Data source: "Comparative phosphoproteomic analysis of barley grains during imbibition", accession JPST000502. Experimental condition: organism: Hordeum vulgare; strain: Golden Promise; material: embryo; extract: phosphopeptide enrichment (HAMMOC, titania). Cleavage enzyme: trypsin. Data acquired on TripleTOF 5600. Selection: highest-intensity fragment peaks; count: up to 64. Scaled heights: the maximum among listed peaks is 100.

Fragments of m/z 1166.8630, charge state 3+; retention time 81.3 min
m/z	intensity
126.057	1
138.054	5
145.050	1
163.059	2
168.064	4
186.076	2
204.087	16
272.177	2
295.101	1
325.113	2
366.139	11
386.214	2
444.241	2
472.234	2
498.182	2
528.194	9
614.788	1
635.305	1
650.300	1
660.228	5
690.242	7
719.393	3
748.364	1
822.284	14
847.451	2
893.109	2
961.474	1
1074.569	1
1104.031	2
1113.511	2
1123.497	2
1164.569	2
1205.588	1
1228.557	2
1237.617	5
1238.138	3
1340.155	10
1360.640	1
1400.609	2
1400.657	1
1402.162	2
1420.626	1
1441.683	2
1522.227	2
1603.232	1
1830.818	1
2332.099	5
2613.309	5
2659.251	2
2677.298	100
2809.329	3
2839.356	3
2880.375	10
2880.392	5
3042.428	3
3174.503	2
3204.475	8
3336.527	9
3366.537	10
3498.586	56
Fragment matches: nothing assigned
Possible identities: no reliable match
Precursor neutral mass: 3497.567 Da